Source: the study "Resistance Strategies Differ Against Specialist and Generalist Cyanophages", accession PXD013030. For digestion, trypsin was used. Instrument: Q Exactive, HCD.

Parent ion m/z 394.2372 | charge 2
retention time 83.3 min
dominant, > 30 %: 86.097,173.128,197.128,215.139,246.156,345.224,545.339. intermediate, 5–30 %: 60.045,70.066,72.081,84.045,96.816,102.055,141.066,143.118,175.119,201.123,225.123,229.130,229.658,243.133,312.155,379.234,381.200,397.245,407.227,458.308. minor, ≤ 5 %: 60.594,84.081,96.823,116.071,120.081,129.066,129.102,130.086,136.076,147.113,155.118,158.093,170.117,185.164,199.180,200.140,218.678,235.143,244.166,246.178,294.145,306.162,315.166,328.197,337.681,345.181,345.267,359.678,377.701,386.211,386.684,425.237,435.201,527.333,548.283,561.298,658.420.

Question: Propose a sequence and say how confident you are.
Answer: ELSLVAR
Est. probability: 99%

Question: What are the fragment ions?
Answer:
60.045 immonium S
72.081 immonium V
84.045 immonium E-H2O
86.097 immonium L/I
102.055 a1
158.093 y1-NH3
173.128 int(LS-CO)
175.119 y1
201.123 int(LS)
215.139 a2
225.123 b2-H2O
229.130 y2-NH3
229.658 y4++
243.133 b2
246.156 y2
312.155 b3-H2O
328.197 y3-NH3
345.224 y3
425.237 b4-H2O
458.308 y4
527.333 y5-H2O
545.339 y5
658.420 y6

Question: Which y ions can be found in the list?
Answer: y1, y2, y3, y4, y5 and y6.